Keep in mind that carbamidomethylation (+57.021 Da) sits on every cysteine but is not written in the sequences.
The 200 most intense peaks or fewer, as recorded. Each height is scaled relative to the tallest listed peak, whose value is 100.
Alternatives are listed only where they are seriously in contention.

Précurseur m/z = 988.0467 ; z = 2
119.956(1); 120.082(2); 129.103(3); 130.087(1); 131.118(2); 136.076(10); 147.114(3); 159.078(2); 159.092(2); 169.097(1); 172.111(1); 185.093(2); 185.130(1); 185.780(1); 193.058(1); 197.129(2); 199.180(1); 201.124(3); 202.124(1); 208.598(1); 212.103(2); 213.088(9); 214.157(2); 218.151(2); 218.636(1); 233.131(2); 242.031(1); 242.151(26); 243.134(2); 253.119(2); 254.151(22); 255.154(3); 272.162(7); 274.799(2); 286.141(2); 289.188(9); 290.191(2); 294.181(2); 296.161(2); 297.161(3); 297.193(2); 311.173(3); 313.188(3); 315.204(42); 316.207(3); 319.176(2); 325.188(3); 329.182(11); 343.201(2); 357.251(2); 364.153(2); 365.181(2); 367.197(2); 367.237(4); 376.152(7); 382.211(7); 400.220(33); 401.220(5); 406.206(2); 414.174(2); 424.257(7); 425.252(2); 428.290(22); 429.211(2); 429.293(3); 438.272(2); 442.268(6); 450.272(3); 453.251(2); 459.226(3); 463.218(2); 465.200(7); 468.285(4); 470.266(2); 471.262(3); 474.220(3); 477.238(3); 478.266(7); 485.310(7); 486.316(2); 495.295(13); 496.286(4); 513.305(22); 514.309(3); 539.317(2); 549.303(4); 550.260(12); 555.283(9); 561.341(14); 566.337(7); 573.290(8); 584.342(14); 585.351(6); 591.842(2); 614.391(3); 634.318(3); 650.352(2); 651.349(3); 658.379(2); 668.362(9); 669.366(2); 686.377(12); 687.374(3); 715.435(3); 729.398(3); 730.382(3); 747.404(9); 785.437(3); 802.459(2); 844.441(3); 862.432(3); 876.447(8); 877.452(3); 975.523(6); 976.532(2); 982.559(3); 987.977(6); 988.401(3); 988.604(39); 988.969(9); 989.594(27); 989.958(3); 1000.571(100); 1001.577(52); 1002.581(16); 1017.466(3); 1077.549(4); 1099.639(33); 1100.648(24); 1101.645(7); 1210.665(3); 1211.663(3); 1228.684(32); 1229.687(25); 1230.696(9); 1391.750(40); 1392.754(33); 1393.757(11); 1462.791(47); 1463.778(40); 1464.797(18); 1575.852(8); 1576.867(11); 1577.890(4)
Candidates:
1. ASLQIAYEVPTSTSVLPAK (0.99)
Calculated monoisotopic mass: 1974.0674 Da
Error: +5.8 ppm
Matched intensity: 69%
Source protein: Ectonucleoside triphosphate diphosphohydrolase 7 (ENTPD7, Q9NQZ7)
Protein positions: 262-280
Taxon: Homo sapiens
Order taken from the database: A1-S2, P10-T11, S14-V15
Explained peaks:
y1-H2O: 129.103
y1-NH3: 130.087
immonium Y: 136.076
y1: 147.114
b2: 159.078
PA internal: 169.097
IA internal: 185.130
VP internal: 197.129
y2-NH3: 201.124
LQ-CO internal: 214.157
y2: 218.151
LQ internal: 242.151
b3-H2O: 254.151
b3-H2O M+1: 255.154
b3: 272.162
PTS internal: 286.141
y3-H2O: 297.193
SLQ-H2O internal: 311.173
QIA internal: 313.188
y3: 315.204
y3 M+1: 316.207
SLQ internal: 329.182
AYE internal: 364.153
b4-H2O: 382.211
b4: 400.220
b4 M+1: 401.220
y4: 428.290
y4 M+1: 429.293
SLQI internal: 442.268
AYEV internal: 463.218
PTSTS internal: 474.220
IAYE internal: 477.238
a5: 485.310
a5 M+1: 486.316
b5-H2O: 495.295
b5: 513.305
b5 M+1: 514.309
b6-H2O: 566.337
PTSTSV internal: 573.290
b6: 584.342
b6 M+1: 585.351
y6: 614.391
y7: 715.435
b7-H2O: 729.398
b7-NH3: 730.382
b7: 747.404
y8-NH3: 785.437
y8: 802.459
b8: 876.447
b8 M+1: 877.452
b9: 975.523
b9 M+1: 976.532
y10-H2O: 982.559
y10: 1000.571
y10 M+1: 1001.577
y10 M+2: 1002.581
y11: 1099.639
y11 M+1: 1100.648
y11 M+2: 1101.645
y12-H2O: 1210.665
y12-H2O M+1: 1211.663
y12: 1228.684
y12 M+1: 1229.687
y12 M+2: 1230.696
y13: 1391.750
y13 M+1: 1392.754
y13 M+2: 1393.757
y14: 1462.791
y15: 1575.852
y15 M+1: 1576.867

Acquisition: The sample comes from Homo sapiens. Fragmentation was carried out by HCD.